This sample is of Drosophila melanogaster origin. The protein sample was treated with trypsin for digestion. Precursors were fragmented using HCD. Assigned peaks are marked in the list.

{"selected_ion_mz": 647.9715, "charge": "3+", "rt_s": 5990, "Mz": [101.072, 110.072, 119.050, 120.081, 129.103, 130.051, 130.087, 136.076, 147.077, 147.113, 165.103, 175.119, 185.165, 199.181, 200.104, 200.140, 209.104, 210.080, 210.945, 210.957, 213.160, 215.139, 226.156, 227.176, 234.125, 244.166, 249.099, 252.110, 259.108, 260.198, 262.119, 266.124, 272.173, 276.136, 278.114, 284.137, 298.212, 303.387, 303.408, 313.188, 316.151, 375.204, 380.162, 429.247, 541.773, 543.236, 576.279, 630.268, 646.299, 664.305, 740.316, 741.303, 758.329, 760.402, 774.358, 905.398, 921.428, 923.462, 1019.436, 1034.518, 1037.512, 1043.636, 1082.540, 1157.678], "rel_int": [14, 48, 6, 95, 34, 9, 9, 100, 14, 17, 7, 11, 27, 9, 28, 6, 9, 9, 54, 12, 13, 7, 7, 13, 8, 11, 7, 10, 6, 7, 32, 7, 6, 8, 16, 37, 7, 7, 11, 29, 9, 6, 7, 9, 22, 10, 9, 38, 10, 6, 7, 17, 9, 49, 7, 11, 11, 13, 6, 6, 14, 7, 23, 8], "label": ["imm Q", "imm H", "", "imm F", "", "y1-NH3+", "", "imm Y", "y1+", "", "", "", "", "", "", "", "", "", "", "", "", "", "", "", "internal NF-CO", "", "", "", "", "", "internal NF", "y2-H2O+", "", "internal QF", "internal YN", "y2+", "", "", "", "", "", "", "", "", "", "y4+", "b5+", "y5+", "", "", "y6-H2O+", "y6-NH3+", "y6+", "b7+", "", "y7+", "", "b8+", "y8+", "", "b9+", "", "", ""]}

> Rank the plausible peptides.
KQFGDAIYNFQSMQHQ
Confidence in the match: firm
Other possibilities: none close

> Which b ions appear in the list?
b5, b7, b8 and b9.

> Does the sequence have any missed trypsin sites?
1, on the C-terminal side of K1.